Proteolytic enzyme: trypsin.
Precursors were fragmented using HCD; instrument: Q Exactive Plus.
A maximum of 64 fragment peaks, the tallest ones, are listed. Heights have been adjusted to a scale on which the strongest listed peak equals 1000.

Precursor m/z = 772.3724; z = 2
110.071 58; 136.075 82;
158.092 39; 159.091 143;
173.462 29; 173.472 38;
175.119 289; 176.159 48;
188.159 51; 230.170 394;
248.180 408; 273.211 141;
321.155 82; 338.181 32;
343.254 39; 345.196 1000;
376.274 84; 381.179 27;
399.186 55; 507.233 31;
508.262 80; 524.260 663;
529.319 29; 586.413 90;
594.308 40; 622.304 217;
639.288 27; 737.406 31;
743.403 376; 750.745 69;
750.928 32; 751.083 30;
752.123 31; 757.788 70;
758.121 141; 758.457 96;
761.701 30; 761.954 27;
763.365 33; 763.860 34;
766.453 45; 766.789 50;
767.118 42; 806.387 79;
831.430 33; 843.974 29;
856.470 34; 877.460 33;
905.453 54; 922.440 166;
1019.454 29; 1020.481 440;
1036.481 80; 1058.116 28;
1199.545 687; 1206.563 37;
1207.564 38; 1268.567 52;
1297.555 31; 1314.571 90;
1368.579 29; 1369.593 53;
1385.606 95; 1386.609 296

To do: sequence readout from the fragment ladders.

Precursor m/z = 772.3724, charge = 2+, neutral mass = 1542.730 Da.

With water plus a proton (19.018) as the starting point, the y ladder from the C-terminus reads:
y1 175.119: +156.101 = R
y2 338.181: +163.062 = Y
y3 524.260: +186.079 = W
y4 639.288: +115.028 = D
y? 922.440: +283.152 = possibly P + W
y? 1036.481: +114.041 = N
y? 1199.545: +163.064 = Y
From the final y ion to the full peptide (MH+): 344.19 = a mass that would fit D, after taking off the terminal +229.16

b ladder (N-terminus first), start = proton (1.007):
b1 345.196: +344.189 = a mass that would fit D, after taking off the terminal +229.16
b2 508.262: +163.066 = Y
b3 622.304: +114.042 = N
b5 806.387: +184.083 = possibly P + S
b6 905.453: +99.066 = V
b7 1020.481: +115.028 = D
b8 1206.563: +186.082 = W
What is left from the last b ion to MH+ less water: 319.16 = possibly R + Y

So far the sequence reads [gap 344.189]YN[gap 184.083]VDWYR, with masses in place of the unread parts.

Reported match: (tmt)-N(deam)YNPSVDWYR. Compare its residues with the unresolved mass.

344.189: (tmt)-N(deam), 344.190 by calculation
184.083: PS, 184.085 by calculation
Total: 1542.731 Da calculated, 1542.730 Da from the precursor.

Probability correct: 99%
Identified fragments: 136.075 = imm(Y), 158.092 = y1-17, 159.091 = imm(W), 175.119 = y1, 230.170 = whole tag, 321.155 = y2-17, 338.181 = y2, 345.196 = b1, 399.186 = int(PSVD), 507.233 = y3-17, 508.262 = b2, 524.260 = y3, 594.308 = a3, 622.304 = b3, 639.288 = y4, 763.365 = parent-18^2, 763.860 = parent-17^2, 806.387 = b5, 877.460 = a6, 905.453 = b6, 922.440 = y7, 1019.454 = y8-17, 1020.481 = b7, 1036.481 = y8, 1199.545 = y9, 1206.563 = b8, 1207.564 = b8 isotope